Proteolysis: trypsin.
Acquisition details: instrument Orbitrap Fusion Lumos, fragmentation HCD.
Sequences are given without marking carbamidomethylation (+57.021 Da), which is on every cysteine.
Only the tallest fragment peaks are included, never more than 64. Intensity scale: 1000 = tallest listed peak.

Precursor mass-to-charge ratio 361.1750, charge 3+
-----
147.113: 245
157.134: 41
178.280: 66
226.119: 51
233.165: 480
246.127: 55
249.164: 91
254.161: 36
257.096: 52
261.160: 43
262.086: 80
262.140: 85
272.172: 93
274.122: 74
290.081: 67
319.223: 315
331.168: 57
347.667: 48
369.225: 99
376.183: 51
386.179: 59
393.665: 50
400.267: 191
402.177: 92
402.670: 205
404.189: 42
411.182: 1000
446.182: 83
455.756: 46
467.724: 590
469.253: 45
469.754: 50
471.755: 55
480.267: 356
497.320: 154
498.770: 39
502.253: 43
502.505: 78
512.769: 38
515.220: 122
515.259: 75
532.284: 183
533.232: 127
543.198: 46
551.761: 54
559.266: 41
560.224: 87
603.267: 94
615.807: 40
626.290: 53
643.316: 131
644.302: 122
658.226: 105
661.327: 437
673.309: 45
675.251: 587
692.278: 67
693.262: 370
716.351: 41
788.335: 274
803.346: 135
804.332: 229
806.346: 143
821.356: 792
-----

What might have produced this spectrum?
FLCERNDK 0.99

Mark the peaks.
147.11 = y1; 233.17 = a2; 246.13 = internal LC-CO; 261.16 = b2; 262.09 = internal CE-CO; 262.14 = y2; 274.12 = internal LC; 290.08 = internal CE; 331.17 = y5 2+; 376.18 = y3; 386.18 = internal RND; 402.18 = b6-NH3 2+; 402.67 = y6-NH3 2+; 411.18 = y6 2+; 446.18 = internal CER; 467.72 = y7 2+; 515.22 = internal ERND; 515.26 = y4-NH3; 532.28 = y4; 559.27 = internal LCER; 560.22 = internal CERN; 643.32 = y5-H2O; 644.30 = y5-NH3; 661.33 = y5; 803.35 = b6-NH3; 804.33 = y6-NH3; 821.36 = y6